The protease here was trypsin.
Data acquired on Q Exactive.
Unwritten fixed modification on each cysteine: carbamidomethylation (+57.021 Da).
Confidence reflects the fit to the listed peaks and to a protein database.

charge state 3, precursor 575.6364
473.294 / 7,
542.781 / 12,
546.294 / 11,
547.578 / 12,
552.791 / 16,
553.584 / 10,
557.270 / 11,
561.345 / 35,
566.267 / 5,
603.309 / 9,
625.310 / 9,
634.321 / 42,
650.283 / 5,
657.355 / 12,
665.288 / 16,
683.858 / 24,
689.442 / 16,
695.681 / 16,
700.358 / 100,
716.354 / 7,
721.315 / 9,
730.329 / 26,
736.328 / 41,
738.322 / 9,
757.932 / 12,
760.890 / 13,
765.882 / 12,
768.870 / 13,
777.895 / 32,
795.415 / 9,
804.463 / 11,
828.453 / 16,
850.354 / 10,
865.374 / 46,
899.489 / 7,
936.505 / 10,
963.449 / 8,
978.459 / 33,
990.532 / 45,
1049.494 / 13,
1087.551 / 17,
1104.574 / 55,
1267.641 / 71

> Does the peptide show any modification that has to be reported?
No modification to report.

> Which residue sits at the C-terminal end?
K = lysine.

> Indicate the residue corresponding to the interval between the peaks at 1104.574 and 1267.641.
Between the peaks lies a gap of 163.067, matching tyrosine (Y), for which the residue mass is 163.063.

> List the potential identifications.
AVSTVYNGEDKPGFLK - 99%

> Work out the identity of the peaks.
- 552.791: y10++
- 561.345: y5
- 603.309: b6-H2O
- 625.310: y11-H2O++
- 634.321: y11++
- 683.858: y12++
- 689.442: y6
- 777.895: y14++
- 804.463: y7
- 990.532: y9
- 1087.551: y10-NH3
- 1104.574: y10
- 1267.641: y11

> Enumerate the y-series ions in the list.
y5, y6, y7, y9, y10, y11, y12 and y14.

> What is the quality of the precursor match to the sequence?
m/z (calc) = 575.6333; error = +5.4 ppm.